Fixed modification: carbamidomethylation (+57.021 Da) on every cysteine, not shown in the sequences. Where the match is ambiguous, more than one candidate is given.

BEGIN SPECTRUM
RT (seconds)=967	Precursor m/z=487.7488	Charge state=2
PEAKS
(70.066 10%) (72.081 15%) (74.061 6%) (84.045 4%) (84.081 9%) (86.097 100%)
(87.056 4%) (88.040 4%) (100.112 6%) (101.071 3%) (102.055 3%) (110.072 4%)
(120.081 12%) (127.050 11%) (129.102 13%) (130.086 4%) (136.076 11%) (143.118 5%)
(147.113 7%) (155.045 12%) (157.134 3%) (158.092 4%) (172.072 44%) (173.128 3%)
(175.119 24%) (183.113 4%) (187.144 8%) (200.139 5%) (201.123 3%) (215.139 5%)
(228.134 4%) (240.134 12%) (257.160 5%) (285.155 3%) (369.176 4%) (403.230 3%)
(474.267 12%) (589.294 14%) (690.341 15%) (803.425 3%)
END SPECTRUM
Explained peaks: y1 = 175.119, y4 = 474.267, y5 = 589.294, y6 = 690.341, y7 = 803.425, b2 = 172.072, b3 = 285.155, y1-NH3 = 158.092, b2-NH3 = 155.045, b4-NH3 = 369.176, a3 = 257.160, internal IT-CO = 187.144, internal NI-CO = 200.139, internal IT = 215.139, internal NI = 228.134, Imm-T = 74.061, Imm-E-H2O = 84.045, Imm-L/I = 86.097, Imm-N = 87.056, Imm-D = 88.040, Imm-E = 102.055
Candidate: GNITDLEGR
Confidence: 0.99
Error: +0.2 ppm; Bond coverage: 5 of 8; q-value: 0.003; Precursor neutral mass: 973.483 Da

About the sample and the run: Cleaved with trypsin. Run on Q Exactive, fragmented with HCD.